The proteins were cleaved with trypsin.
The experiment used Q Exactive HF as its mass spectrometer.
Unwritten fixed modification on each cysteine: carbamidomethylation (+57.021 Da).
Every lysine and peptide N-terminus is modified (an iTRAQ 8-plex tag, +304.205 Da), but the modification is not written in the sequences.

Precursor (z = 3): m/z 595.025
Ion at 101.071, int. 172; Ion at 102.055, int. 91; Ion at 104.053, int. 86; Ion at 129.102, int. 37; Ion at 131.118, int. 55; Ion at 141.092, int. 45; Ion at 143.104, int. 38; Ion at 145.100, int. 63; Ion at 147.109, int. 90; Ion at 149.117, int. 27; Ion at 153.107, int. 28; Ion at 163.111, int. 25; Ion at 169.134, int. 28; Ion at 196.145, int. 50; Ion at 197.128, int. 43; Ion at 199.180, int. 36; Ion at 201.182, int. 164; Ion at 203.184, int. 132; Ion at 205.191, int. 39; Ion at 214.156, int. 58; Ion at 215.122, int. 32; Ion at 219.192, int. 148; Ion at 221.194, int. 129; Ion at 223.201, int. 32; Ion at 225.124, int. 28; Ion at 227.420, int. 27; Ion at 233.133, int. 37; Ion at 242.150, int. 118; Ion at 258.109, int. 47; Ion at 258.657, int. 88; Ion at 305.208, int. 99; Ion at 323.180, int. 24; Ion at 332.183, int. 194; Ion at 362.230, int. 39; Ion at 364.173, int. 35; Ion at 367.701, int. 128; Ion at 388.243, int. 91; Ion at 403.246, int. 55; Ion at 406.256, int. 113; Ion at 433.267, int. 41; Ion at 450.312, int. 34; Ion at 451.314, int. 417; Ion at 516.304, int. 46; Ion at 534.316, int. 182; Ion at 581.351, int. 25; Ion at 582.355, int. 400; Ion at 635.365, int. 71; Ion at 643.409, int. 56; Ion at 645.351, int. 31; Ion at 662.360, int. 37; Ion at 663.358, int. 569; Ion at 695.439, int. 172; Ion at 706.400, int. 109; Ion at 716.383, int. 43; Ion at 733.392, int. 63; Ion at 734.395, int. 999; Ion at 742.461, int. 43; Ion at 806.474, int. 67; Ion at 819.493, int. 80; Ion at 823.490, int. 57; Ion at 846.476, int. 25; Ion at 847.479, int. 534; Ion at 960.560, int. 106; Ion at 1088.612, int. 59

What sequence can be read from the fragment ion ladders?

The precursor at m/z 595.025, charge 3+, has a neutral mass of 1782.053 Da.

We read the y series from the C-terminus, starting from water plus a proton (19.018):
y1 451.314: +432.296 = K(+304.21)
y2 582.355: +131.041 = M
y3 695.439: +113.084 = L/I
y4 823.490: +128.051 = Q
What remains between the final y ion and the whole peptide (MH+)? 959.57 = an unresolved gap

The b ladder begins at 1.007 (a proton) and is read from the N-terminus:
b1 406.256: +405.249 = T with the terminal +304.21
b2 534.316: +128.060 = Q
b3 663.358: +129.042 = E
b4 734.395: +71.037 = A
b5 847.479: +113.084 = L/I
b6 960.560: +113.081 = L/I
b7 1088.612: +128.052 = Q
Interval from the last b ion to the full peptide (MH+ less H2O): 676.44 = an unresolved gap

Sequence matched: TQEAIIQIMK (theoretical mass 1782.053 Da). The masses do not tell L from I, so that choice is not read from the ladders.

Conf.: 99%
Fragment assignments:
- 451.314: y1
- 582.355: y2
- 695.439: y3
- 823.490: y4
- 406.256: b1
- 534.316: b2
- 663.358: b3
- 734.395: b4
- 847.479: b5
- 960.560: b6
- 1088.612: b7
- 806.474: y4-NH3
- 516.304: b2-H2O
- 645.351: b3-H2O
- 716.383: b4-H2O
- 635.365: a3
- 706.400: a4
- 214.156: internal IQ-CO
- 242.150: internal IQ
- 258.109: internal QE
- 101.071: imm Q
- 102.055: imm E
- 104.053: imm M
- 305.208: cleaved tag